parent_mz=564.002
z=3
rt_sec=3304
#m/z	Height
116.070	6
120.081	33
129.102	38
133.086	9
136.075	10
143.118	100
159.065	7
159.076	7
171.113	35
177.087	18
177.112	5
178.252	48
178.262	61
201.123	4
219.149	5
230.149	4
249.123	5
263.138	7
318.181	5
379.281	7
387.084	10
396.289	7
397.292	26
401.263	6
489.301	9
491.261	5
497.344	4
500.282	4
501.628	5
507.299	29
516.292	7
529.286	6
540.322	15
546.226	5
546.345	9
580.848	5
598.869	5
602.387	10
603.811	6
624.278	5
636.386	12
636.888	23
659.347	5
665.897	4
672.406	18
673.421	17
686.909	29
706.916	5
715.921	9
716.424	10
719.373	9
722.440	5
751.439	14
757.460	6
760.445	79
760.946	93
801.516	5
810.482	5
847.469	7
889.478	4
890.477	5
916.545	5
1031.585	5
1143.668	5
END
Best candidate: AVFTKNLDKALKLASA, near certain
Mods: none; Intensity explained: 57%; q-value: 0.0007; Taxon: Homo sapiens; Order not shown by the fragments: N6-L7, K12-A14, S15-A16
Matched peaks: 143.118 [a2] | 760.946 [y14++ isotope] | 760.445 [y14++] | 171.113 [b2] | 120.081 [immonium F] | 686.909 [y13++] | 507.299 [y14+++] | 177.087 [y2] | 673.421 [y7] | 540.322 [y15+++] | 751.439 [y14-H2O++] | 636.386 [y12++] | 602.387 [y6] | 489.301 [y5] | 159.076 [y2-H2O] | 757.460 [b14++] | 401.263 [y8++] | 916.545 [y9] | 801.516 [y8] | 1143.668 [y11] | 318.181 [b3] | 491.261 [internal FTKN] | 249.123 [internal FT] | 889.478 [b8] | 230.149 [internal TK] | 500.282 [b9-H2O++]

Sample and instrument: Source species: Homo sapiens. Recorded for this sample: material: brain tumor tissue; clinical group: medulloblastoma; extract: HLA class II immunoprecipitation (Tü39 and L243). The peptides went into the measurement without being digested by a protease. Fragment spectra were generated by HCD and measured on Orbitrap Fusion Lumos.